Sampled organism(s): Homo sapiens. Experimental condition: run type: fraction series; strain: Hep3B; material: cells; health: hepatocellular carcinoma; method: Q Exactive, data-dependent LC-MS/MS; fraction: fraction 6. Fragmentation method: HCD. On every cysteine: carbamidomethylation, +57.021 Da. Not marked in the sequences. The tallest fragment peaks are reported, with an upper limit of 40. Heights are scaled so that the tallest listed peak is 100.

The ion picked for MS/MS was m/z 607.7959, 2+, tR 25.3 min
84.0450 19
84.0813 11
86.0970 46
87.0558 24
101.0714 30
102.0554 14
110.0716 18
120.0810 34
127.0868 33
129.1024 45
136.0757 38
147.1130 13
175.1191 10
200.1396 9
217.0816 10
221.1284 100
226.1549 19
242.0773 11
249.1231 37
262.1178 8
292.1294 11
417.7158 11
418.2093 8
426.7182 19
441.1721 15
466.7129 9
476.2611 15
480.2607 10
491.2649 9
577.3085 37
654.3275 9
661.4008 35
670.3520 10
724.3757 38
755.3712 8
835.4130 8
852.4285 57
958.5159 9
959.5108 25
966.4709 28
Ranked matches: {"TFNPTYCALK": "near certain"}
Mods: only the fixed ones | Precursor error: -2.4 ppm | Protein: Ubiquitin conjugation factor E4 A (UBE4A, Q14139) | Position in protein: 459-468 | Organism: Homo sapiens | Order not fixed by the main ion series: T1-F2, C7-L9
Assigned peaks:
| m/z | ion |
|---|---|
| 147.1130 | y1 |
| 491.2649 | y4 |
| 654.3275 | y5 |
| 755.3712 | y6 |
| 852.4285 | y7 |
| 426.7182 | y7²⁺ |
| 966.4709 | y8 |
| 249.1231 | b2 |
| 129.1024 | y1-H2O |
| 417.7158 | y7-H2O²⁺ |
| 418.2093 | y7-NH3²⁺ |
| 221.1284 | a2 |
| 262.1178 | int(FN) |
| 84.0813 | imm(K-NH3) |
| 86.0970 | imm(L/I) |
| 87.0558 | imm(N) |
| 120.0810 | imm(F) |
| 136.0757 | imm(Y) |